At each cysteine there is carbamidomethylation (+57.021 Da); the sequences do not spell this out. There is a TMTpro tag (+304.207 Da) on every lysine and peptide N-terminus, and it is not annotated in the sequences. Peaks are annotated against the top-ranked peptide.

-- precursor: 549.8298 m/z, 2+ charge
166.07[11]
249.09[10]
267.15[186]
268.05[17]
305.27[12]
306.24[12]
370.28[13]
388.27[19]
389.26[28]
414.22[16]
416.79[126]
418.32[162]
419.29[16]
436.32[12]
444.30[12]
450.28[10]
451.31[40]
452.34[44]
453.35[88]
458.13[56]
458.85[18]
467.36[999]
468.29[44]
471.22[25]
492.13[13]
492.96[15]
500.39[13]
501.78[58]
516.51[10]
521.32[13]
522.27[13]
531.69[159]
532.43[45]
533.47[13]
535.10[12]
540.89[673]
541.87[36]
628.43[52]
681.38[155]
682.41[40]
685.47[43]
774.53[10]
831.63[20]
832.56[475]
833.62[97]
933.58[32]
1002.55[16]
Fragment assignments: y1 +F = 166.07 | y2 +T = 267.15 | y3 +F = 414.22 | y4 +G = 471.22 | y6 +PL = 681.38 | b1 +L = 418.32 | b3 +PL = 628.43 | b4 +G = 685.47 | b5 +F = 832.56 | b6 +T = 933.58 | y4-H2O = 453.35 | precursor-H2O++ = 540.89 | b1 iso1 = 419.29 | y6 iso1 = 682.41 | b5 iso1 = 833.62
Top candidate: LPLGFTF (0.98)
Molecular formula: C49[13C]7H84N8[15N]2O12 | Precursor mass error: +0.4 ppm | Intensity explained: 52% | Bond coverage: 5 of 6 | Precursor neutral mass: 1097.645 Da

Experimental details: Sample species: Homo sapiens. Conditions of this sample: material: retina (macular punch inferior to fovea); mixed in multiplex: post-mortem interval 12 h and 18 h, 7 donors; fraction: high pH fraction 32% acetonitrile. The proteins had been digested by trypsin. How were the spectra acquired? On Orbitrap Eclipse, using CID. Fragment m/z values are accurate only to about 0.5.